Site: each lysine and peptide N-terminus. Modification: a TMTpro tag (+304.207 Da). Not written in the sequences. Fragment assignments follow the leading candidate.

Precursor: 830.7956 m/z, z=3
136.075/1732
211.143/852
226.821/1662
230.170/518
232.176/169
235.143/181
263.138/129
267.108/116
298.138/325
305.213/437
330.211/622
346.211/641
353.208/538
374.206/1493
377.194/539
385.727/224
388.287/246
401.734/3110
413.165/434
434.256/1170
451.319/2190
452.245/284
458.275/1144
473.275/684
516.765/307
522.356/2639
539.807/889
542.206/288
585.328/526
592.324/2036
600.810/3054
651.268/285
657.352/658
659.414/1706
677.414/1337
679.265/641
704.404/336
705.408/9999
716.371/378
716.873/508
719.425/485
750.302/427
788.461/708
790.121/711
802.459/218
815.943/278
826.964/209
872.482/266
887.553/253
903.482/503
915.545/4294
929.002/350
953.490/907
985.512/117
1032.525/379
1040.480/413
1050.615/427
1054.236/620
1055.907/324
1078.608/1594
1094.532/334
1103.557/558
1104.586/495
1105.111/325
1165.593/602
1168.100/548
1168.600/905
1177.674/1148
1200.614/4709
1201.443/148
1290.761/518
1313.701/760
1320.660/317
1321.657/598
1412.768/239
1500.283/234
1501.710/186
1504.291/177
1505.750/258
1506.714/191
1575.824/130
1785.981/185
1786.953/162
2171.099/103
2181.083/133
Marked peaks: y1 (451.32) | y2 (522.36) | y3 (659.41) | y3 2+ (330.21) | y4 (788.46) | y5 (903.48) | y5 2+ (452.25) | y6 (1032.53) | y6 2+ (516.77) | y7 (1103.56) | y8 (1200.61) | y8 2+ (600.81) | y9 (1313.70) | y9 2+ (657.35) | y10 (1412.77) | y11 (1575.82) | y13 (1785.98) | b1 (434.26) | b3 (592.32) | b4 (705.41) | b5 (802.46) | b6 (915.55) | b7 (1078.61) | b8 (1177.67) | b9 (1290.76) | y4-H2O 2+ (385.73) | a4 (677.41) | a6 (887.55) | a7 (1050.62) | internal IP (211.14) | internal YV-CO (235.14) | internal YV (263.14) | internal EH (267.11) | internal PAE (298.14) | internal PLY (374.21) | internal PAED (413.17) | internal PLYV (473.28) | internal PAEDE (542.21) | internal PAEDEH (679.27) | Y immonium (136.08) | cleaved tag (305.21)
Ranked matches: {"ETGIPLYVLPAEDEHAK": "99%"}
Chemical formula: C101[13C]14H182N22[15N]4O34 | Theoretical neutral mass: 2489.3663 Da | From protein: Uncharacterized protein (Bd0991, Q6MP73) | Protein's organism: Bdellovibrio bacteriovorus | Order not fixed by the main ion series: T2-G3

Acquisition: Organism of origin: Bdellovibrio bacteriovorus HD100. Experimental condition: strain: HD100 and K-12 MG1655; material: cell pellet; genotype: wild type; medium: Ca/HEPES buffer. The protease here was trypsin. Tandem mass spectra were obtained on Orbitrap Fusion Lumos.